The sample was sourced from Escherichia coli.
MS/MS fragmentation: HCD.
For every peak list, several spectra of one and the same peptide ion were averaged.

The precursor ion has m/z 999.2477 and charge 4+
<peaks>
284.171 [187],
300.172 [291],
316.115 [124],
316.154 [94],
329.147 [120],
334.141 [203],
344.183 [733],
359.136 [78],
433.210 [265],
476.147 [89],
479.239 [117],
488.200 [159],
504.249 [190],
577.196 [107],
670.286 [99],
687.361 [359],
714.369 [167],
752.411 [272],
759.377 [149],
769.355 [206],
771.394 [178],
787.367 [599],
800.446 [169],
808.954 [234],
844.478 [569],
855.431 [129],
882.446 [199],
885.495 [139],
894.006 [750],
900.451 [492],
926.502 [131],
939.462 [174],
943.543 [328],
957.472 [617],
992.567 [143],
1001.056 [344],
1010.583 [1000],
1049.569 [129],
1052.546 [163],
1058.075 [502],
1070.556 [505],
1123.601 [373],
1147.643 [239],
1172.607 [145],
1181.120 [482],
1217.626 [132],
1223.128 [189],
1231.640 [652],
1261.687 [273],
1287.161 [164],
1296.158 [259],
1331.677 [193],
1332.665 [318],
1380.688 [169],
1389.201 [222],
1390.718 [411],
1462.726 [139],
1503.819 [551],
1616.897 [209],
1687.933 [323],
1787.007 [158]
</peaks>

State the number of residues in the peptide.
Number of residues: 37.

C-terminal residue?
That is lysine (K).

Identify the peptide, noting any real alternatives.
1. LWGDTDVIGLFDAETDMNDVVAILENHPLLGAGFAHK (firm, 99%)

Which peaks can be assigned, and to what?
284.17: y2; 300.17: b2; 316.12: internal DAE; 316.15: internal TDV; 329.15: internal NDV; 334.14: internal FDA; 344.18: y7²⁺; 359.14: internal WGD; 433.21: internal GLFD; 476.15: internal DMND; 670.29: b6-H2O; 687.36: y7; 752.41: y14²⁺; 759.38: a7; 769.36: b7-H2O; 787.37: b7; 800.45: y8; 808.95: y15²⁺; 844.48: y16²⁺; 882.45: b8-H2O; 885.50: y17-NH3²⁺; 894.01: y17²⁺; 900.45: b8; 939.46: b9-H2O; 943.54: y18²⁺; 957.47: b9; 1001.06: y19²⁺; 1010.58: y10; 1049.57: y20-NH3²⁺; 1052.55: b10-H2O; 1058.08: y20²⁺; 1070.56: b10; 1123.60: y21²⁺; 1147.64: y11; 1172.61: y22-NH3²⁺; 1181.12: y22²⁺; 1217.63: b11; 1223.13: y23-NH3²⁺; 1231.64: y23²⁺; 1261.69: y12; 1287.16: y24-H2O²⁺; 1296.16: y24²⁺; 1331.68: y25²⁺; 1332.67: b12; 1380.69: y26-NH3²⁺; 1389.20: y26²⁺; 1390.72: y13; 1462.73: y27²⁺; 1503.82: y14; 1616.90: y15; 1687.93: y16; 1787.01: y17